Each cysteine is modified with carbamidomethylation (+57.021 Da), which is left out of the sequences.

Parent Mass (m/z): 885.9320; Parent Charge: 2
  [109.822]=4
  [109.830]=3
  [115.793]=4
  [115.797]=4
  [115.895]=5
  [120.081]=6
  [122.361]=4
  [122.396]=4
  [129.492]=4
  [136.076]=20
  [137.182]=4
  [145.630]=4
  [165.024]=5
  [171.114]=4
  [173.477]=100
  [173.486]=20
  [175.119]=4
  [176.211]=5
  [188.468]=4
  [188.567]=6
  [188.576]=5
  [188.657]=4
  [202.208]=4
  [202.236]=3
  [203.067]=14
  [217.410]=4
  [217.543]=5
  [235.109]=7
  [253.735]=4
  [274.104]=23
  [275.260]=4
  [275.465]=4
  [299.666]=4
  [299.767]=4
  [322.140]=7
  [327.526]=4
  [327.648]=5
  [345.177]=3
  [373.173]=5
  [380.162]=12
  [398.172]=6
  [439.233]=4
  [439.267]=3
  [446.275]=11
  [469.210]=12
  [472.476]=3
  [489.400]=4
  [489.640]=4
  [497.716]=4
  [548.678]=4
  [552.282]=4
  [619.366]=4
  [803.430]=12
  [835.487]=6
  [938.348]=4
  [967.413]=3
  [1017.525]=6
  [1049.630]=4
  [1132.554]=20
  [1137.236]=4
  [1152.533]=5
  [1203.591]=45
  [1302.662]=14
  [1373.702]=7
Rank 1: FSYAVADDVLEDALSR
Confidence in the match: near certain
PTMs: none; Error: +1.3 ppm; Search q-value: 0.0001; Organism: Nitratidesulfovibrio vulgaris; Order not shown by the fragments: F1-S2, D8-V9, L10-D12, A13-S15
Explained peaks: y(1) +R (175.119), y(4) +ALS (446.275), y(7) +LED (803.430), y(9) +DV (1017.525), y(10) +D (1132.554), y(11) +A (1203.591), y(12) +V (1302.662), y(13) +A (1373.702), b(2) +FS (235.109), b(3) +Y (398.172), b(4) +A (469.210), b(3)-H2O (380.162), internal-SYA (322.140), imm. F (120.081), imm. Y (136.076)

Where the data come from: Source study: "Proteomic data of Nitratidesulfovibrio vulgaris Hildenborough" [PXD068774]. Organism of origin: Nitratidesulfovibrio vulgaris str. Hildenborough. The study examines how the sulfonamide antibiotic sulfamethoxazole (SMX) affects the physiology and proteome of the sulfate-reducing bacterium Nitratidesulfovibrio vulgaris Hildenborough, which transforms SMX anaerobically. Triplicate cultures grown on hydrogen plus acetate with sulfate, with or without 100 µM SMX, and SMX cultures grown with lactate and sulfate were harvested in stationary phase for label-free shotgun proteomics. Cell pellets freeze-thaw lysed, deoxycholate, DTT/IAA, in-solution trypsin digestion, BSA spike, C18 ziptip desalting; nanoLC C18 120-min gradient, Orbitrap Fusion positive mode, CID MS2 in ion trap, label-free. Sample details: strain: Hildenborough DSM 644; material: whole cell pellet; treatment: no sulfamethoxazole; dose: 0 µM; medium: hydrogen, acetate, sulfate; time: day 31, late stationary phase; extract: tryptic digest of crude extract. The proteins had been digested by trypsin. Spectra from Orbitrap Fusion, fragmentation method HCD.